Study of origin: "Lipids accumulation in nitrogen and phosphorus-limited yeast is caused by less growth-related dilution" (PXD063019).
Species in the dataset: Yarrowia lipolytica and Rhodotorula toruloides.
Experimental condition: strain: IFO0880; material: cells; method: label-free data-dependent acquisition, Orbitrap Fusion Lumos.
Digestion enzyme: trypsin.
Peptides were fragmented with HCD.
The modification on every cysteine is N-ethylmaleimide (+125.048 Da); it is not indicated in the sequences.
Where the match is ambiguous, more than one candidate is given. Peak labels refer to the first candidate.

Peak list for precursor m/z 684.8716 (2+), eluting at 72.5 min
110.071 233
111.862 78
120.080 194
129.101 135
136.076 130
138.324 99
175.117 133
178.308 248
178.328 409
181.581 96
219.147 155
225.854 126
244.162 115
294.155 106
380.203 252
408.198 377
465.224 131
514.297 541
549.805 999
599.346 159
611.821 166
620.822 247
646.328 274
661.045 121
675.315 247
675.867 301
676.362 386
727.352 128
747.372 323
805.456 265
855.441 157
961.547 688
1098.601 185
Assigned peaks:
ion	m/z
y(5)	514.30
y(7)	805.46
y(9)	961.55
y(10)	1098.60
y(10)^2	549.81
y(11)^2	599.35
b(4)	408.20
b(5)	465.22
b(7)	727.35
b(8)	855.44
b(12)^2	611.82
y(1)-H2O	129.10
a(4)	380.20
p-H2O^2	675.87
p-NH3^2	676.36
internal-VHG	294.16
imm(H)	110.07
imm(Y)	136.08
Suggested sequence: GNVHGVYKPGNVK
Match probability: 0.99
Competing matches: none close
PTMs: none; Calculated mass: 1367.7310 Da; Intensity explained: 65%; Backbone bonds with an ion: 8 of 12